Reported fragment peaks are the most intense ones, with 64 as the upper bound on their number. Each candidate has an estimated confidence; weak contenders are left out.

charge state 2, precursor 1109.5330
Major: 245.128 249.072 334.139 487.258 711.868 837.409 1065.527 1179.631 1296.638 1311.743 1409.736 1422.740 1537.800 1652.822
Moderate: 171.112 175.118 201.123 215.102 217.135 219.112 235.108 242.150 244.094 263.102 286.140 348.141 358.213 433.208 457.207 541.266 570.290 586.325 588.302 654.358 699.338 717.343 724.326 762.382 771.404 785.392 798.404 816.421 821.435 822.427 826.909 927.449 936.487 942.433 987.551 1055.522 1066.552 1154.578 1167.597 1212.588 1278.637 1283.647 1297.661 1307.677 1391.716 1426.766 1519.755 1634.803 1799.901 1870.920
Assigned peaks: 249.072 = y2 +DD, 348.141 = y3 +V, 588.302 = b5, 717.343 = b6 +E, 816.421 = b7 +V, 1167.597 = b10 +ITH, 1296.638 = b11 +E, 1409.736 = b12 +L, 1537.800 = b13 +Q, 1652.822 = b14 +D, 826.909 = b14++, 1799.901 = b15 +F, 1870.920 = b16 +A, 457.207 = b4-H2O, 570.290 = b5-H2O, 699.338 = b6-H2O, 798.404 = b7-H2O, 1278.637 = b11-H2O, 1391.716 = b12-H2O, 1519.755 = b13-H2O, 1634.803 = b14-H2O, 927.449 = b16-NH3++, 286.140 = internal-AVD, 334.139 = internal-DFA, 358.213 = internal-PFL, 433.208 = internal-DFAV, 487.258 = internal-PFLE, 586.325 = internal-PFLEV
Best hit: ETPFLEVITHELQDFAVDD
How sure: 99%
PTMs: none | Molecular formula: C100H148N22O35 | Precursor mass error: +1.7 ppm | Explained intensity: 45% | Cleavages seen: 11 of 18 | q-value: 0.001 | Source protein: Ribosome quality control complex subunit NEMF (NEMF, O60524) | Location: 942-960 | Precursor neutral mass: 2217.051 Da | Termini: one end was not made by the enzyme | Order not fixed by the main ion series: E1-L5, I8-H10

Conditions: Source species: Homo sapiens. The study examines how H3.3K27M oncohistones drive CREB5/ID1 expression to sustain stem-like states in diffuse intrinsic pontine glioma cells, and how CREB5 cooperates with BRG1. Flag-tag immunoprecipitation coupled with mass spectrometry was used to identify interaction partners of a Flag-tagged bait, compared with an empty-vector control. Recorded for this sample: material: anti-Flag immunoprecipitate from whole-cell lysate; extract: Flag affinity pull-down, SDS-PAGE gel bands. Digestion of the proteins employed trypsin. These are HCD spectra acquired on Q Exactive HF.